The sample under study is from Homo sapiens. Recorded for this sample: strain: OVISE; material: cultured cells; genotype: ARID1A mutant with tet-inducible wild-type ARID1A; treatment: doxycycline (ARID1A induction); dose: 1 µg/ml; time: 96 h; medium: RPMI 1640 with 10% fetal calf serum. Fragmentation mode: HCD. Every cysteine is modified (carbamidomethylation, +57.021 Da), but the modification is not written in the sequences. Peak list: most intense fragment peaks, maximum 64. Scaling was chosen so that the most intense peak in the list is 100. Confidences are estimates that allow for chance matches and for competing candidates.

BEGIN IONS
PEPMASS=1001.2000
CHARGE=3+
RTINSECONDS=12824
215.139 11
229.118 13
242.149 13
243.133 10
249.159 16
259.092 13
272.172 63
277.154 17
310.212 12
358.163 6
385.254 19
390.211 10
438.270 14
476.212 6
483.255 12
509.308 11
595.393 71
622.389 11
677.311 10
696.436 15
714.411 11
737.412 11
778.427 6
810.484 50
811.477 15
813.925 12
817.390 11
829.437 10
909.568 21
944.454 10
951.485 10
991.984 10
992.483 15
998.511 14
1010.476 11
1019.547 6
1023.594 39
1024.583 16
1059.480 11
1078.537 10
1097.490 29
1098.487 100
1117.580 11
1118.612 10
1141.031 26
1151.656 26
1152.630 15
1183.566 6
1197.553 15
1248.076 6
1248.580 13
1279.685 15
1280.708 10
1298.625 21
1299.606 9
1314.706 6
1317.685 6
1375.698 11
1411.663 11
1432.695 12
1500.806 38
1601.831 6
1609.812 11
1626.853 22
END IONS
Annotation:
272.172	y2 +PR
385.254	y3 +L
595.393	y5 +PI
696.436	y6 +T
810.484	y7 +N
909.568	y8 +V
1023.594	y9 +N
1151.656	y10 +Q
1626.853	y14
813.925	y14²⁺
1314.706	y23²⁺
277.154	b2 +IY
714.411	b6
1375.698	b12
1609.812	y14-NH3
249.159	a2
310.212	internal PVL
438.270	internal PVLQ
476.212	internal PSYQ
509.308	internal PVLQA
622.389	internal PVLQAL
What it could be:
- IYPVLQALDFNTPSYQQNVNTPILPR, probability 0.90
Modified residues: none; Theoretical neutral mass: 3000.5709 Da; Precursor mass error: +2.4 ppm; Cleavages seen: 12 of 25; Protein: Neutral cholesterol ester hydrolase 1 (NCEH1, Q6PIU2)